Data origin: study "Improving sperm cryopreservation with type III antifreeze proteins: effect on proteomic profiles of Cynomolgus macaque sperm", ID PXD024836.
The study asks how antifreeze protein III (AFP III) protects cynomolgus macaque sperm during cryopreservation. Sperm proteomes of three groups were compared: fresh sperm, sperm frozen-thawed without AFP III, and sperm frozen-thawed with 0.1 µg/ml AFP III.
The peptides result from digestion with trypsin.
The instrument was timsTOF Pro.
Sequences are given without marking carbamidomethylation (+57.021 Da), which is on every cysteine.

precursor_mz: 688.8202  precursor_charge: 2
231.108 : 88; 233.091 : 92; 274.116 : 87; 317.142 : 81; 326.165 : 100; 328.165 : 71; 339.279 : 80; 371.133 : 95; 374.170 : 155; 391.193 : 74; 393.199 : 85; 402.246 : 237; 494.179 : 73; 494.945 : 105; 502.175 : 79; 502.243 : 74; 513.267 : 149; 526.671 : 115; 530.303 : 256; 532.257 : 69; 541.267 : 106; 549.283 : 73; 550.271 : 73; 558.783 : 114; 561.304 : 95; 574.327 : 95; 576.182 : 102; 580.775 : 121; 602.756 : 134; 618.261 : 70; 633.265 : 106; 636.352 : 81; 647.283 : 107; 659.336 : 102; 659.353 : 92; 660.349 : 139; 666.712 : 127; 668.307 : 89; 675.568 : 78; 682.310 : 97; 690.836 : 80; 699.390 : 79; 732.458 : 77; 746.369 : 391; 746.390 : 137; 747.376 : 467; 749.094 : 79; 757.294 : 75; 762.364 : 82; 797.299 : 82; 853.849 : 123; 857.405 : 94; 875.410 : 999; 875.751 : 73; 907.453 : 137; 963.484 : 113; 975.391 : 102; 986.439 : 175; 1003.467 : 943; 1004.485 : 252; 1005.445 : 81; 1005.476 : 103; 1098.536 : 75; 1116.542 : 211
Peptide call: EMIQESEQQVR (99%)
PTMs: none | Formula: C55H93N17O22S | Precursor error: -10.4 ppm | Share of listed intensity explained: 46% | Backbone bonds with an ion: 7 of 10 | Residues whose order the peaks leave open: E1-M2, Q9-R11
Identified fragments:
m/z 875.410: y7
m/z 1003.467: y8
m/z 746.369: y6
m/z 530.303: y4
m/z 402.246: y3
m/z 1116.542: y9
m/z 986.439: y8-17
m/z 374.170: b3
m/z 513.267: y4-17
m/z 558.783: y9^2
m/z 975.391: b8
m/z 857.405: y7-18
m/z 233.091: a2
m/z 659.353: y5
m/z 1098.536: y9-18
m/z 502.243: y8^2
m/z 550.271: y9-17^2